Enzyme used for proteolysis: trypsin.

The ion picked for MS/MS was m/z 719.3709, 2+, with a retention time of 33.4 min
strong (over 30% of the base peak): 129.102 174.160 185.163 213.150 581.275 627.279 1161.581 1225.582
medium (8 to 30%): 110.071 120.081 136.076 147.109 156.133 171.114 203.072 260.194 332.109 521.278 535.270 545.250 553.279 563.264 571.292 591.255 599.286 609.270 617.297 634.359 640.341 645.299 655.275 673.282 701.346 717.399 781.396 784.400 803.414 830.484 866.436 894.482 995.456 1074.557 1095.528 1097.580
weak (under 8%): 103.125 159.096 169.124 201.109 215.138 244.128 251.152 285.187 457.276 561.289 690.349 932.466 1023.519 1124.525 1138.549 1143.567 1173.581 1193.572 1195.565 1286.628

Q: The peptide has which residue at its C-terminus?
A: Lysine, i.e. K.

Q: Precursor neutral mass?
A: Result 1436.727 Da; calc: (m/z − 1.00728) × 2.

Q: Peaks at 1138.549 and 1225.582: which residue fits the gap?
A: The gap amounts to 87.033; the matching residue is serine (S) at residue mass 87.032.

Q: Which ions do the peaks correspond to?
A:
y(2) +IK 260.194
y(4) +NM(+15.99) 521.278
y(5) +I 634.359
y(6) +M(+15.99) 781.396
y(7) +I 894.482
y(8) +E 1023.519
y(9) +D 1138.549
y(10) +S 1225.582
y(1)-H2O 129.102
y(4)-CH4SO 457.276
y(6)-CH4SO 717.399
y(7)-CH4SO 830.484
y(9)-CH4SO 1074.557
y(10)-CH4SO 1161.581
a(2) 185.163

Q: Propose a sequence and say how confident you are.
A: LVSDEIM(+15.99)INM(+15.99)IK (confidence 99%)

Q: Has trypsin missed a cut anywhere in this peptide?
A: Zero missed sites.